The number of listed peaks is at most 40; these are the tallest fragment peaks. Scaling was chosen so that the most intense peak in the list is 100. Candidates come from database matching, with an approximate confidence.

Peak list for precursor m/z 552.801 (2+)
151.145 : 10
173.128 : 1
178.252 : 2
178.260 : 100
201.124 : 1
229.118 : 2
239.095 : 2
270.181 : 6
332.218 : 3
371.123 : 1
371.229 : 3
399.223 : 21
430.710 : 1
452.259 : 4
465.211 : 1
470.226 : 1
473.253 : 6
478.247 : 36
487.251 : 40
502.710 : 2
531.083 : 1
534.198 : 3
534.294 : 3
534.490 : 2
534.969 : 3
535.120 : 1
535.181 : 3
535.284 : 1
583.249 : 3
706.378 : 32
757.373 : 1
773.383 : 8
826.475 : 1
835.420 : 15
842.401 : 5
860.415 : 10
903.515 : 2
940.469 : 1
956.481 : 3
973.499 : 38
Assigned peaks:
270.181: b3
332.218: y3
371.229: a4
399.223: b4
706.378: y6
773.383: b7
835.420: y7
842.401: b8-H2O
860.415: b8
956.481: b9-NH3
973.499: b9
Peptide matches:
* AVVEPYNSIL 99%
Mods: none; Molecular formula: C51H81N11O16; Share of listed intensity explained: 38%; Observed mass: 1103.587 Da; Residues the ladder does not order: A1-V3, P5-N7

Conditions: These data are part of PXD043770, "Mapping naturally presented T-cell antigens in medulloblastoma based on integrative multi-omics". The sample under study is from Homo sapiens. The sample: material: brain tumor tissue; clinical group: medulloblastoma; extract: HLA class I immunoprecipitation (W6/32). Proteolytic digestion was not part of the sample preparation. Peptides were fragmented with CID and the spectra were recorded on Orbitrap Fusion Lumos.